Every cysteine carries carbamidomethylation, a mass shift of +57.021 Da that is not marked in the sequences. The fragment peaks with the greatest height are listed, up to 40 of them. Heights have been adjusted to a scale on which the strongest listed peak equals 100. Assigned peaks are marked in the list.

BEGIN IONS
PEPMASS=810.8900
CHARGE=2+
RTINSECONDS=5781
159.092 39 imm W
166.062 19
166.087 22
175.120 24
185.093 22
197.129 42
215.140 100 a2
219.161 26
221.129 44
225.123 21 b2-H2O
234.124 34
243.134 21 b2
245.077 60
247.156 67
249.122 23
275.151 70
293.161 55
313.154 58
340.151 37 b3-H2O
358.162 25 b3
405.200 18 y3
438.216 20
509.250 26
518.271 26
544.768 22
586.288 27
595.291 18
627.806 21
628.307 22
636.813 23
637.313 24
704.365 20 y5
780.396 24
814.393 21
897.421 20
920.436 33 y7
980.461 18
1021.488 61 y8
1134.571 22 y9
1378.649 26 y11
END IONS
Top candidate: EIDELTSEWLEEK
Confidence in the match: 99%
Molecular formula: C71H109N15O28 | Calculated mass: 1619.7566 Da | Explained intensity: 32% | Protein: Glia maturation factor beta (100101176, Q1HPS3) | Organism: Bombyx mori | Measured neutral mass: 1619.765 Da

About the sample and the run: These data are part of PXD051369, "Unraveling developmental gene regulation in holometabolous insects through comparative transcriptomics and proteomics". Species of origin: Bombyx mori. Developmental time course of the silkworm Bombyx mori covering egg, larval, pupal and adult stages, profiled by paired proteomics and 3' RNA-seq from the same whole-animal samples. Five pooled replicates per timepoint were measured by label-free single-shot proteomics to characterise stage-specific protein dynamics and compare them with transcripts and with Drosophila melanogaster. The sample was digested using trypsin. Spectra were acquired by HCD fragmentation; the instrument was Orbitrap Exploris 480.